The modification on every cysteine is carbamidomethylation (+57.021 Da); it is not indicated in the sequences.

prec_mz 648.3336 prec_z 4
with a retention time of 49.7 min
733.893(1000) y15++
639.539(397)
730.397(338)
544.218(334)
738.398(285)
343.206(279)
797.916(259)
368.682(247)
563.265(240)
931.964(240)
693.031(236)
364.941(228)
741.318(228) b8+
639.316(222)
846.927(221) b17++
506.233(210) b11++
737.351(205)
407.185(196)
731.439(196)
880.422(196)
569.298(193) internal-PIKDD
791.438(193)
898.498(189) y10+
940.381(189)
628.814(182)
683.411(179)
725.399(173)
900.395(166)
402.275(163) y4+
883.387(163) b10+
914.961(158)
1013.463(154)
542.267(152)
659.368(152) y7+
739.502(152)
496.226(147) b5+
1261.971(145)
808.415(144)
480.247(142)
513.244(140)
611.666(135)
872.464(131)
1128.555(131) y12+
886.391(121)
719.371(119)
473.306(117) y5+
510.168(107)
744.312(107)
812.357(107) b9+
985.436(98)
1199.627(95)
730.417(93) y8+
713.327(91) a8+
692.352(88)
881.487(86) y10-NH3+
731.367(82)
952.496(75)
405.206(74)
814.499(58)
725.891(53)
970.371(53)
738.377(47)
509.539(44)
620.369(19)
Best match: GVHAMGGMAAQIPIKDDPAAN[Deamidated]AAALAK
Estimated probability: 85%
Other possibilities: none of these (15%)
Modified residues: deamidation on N21; Monoisotopic mass: 2589.3043 Da; Precursor error: +0.4 ppm; Intensity explained: 29%; Cleavages seen: 12 of 26; Source protein: Malate synthase (MS1, Q6X898); Location: 324-350; Protein's organism: Chlamydomonas reinhardtii; Observed mass: 2589.305 Da; Order taken from the database: G1-M5, G6-M8, P13-K15, P18-A19, N21-A22, A24-K27

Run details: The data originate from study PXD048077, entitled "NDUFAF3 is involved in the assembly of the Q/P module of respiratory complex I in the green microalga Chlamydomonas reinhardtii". The sample was prepared from Chlamydomonas reinhardtii. Conditions of this sample: material: purified mitochondria; extract: immunoprecipitation eluate. The protease here was trypsin. The instrument in this experiment was Q Exactive.